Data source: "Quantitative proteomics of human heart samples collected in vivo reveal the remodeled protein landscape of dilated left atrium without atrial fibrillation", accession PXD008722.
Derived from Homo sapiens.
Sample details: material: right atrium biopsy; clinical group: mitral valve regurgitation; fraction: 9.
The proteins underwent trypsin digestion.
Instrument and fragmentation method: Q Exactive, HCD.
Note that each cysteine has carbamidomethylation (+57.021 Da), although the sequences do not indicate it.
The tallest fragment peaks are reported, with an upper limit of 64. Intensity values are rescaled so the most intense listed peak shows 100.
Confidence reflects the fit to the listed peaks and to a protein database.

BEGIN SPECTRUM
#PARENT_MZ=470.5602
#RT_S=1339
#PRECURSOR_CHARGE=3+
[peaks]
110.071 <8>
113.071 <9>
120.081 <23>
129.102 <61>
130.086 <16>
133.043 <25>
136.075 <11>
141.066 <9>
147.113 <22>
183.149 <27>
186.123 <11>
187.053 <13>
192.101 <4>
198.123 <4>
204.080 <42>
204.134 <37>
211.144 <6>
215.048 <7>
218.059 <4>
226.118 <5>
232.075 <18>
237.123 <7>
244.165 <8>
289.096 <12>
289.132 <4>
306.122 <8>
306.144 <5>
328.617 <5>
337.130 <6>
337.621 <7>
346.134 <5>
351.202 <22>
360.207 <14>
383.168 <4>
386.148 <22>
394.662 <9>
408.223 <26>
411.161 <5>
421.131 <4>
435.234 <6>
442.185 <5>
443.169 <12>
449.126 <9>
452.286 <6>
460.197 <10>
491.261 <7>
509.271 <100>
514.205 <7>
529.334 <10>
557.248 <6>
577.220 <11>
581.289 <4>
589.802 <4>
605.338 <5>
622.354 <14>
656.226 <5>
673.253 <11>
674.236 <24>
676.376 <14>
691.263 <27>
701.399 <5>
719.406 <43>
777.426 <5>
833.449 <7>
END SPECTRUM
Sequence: CAGCKNPITGFGK
Confidence: secure, 99%
Formula: C59H96N18O18S2
Precursor mass error: -0.3 ppm
Explained intensity: 79%
Cleavages seen: 11 of 12
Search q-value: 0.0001
Observed mass: 1408.659 Da
Explained peaks: imm F 120.081; y1-H2O 129.102; y1-NH3 130.086; a1 133.043; y1 147.113; internal PI-CO 183.149; y2-H2O 186.123; a2 204.080; y2 204.134; internal PI 211.144; internal GC 218.059; b2 232.075; b3 289.096; internal CK 289.132; internal TGF 306.144; b6-H2O^2 337.130; b6-NH3^2 337.621; b6^2 346.134; y3 351.202; y7^2 360.207; b7-NH3^2 386.148; b7^2 394.662; y4 408.223; a4 421.131; b4 449.126; internal GCKN 460.197; y5-H2O 491.261; y5 509.271; b5 577.220; y11-NH3^2 581.289; y11^2 589.802; y6 622.354; b6-H2O 673.253; b6-NH3 674.236; b6 691.263; y7-H2O 701.399; y7 719.406; y8 833.449